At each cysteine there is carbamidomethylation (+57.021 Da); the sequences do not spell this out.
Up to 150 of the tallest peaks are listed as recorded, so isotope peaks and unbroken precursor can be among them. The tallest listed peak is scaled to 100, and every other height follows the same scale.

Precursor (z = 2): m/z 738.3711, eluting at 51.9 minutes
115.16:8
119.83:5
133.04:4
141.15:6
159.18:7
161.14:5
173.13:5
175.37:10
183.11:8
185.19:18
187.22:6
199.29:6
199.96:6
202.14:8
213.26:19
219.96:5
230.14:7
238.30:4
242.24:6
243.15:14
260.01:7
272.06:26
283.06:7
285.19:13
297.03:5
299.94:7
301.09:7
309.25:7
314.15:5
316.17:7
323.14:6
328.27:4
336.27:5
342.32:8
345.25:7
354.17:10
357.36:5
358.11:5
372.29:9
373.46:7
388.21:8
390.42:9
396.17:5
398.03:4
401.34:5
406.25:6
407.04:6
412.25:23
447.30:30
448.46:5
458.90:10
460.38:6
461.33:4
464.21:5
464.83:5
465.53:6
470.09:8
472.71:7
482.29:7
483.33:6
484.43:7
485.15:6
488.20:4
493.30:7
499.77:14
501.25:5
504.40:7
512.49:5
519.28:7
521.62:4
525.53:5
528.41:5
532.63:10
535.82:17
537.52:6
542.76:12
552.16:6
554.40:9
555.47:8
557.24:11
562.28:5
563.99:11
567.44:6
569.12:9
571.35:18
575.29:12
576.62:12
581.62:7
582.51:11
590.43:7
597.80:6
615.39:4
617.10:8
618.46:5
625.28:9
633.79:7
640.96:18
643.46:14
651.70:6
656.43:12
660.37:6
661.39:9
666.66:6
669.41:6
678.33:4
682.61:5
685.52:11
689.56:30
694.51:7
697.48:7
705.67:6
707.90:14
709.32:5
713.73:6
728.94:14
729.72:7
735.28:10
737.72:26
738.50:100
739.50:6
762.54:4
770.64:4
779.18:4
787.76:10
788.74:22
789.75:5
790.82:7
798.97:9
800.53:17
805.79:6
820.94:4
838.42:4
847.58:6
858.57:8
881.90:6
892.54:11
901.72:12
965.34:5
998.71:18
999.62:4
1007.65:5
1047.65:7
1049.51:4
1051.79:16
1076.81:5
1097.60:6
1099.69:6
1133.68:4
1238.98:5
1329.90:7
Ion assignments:
  447.30 y5+
  689.56 y7+
  788.74 y8+
  575.29 b6+
  576.62 y6+
  901.72 y9+
  175.37 y1+
  390.42 y4+
  460.38 a5+
  448.46 y5+ isotope
  789.75 y8+ isotope
  488.20 b5+
Rank 1: LDGSDSLVIEGGSAR
P(correct): 99%
Mods: none; Monoisotopic mass: 1474.7264 Da; Mass error: +0.9 ppm; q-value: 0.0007; From protein: Formylmethanofuran dehydrogenase subunit C (Mext_1824, A0ABF7PFK3); Taxon: Methylorubrum extorquens; Observed mass: 1474.728 Da

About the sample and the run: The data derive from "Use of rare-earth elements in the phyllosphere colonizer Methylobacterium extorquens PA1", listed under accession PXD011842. The sample was prepared from Methylorubrum extorquens PA1. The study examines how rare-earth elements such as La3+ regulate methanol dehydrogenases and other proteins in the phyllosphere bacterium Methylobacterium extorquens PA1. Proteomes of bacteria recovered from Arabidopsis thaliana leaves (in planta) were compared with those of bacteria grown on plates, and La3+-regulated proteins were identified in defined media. Proteolytic enzyme: trypsin. Spectra from Orbitrap Fusion, fragmentation method HCD. Low-resolution MS/MS; allow 0.5 m/z on fragment masses.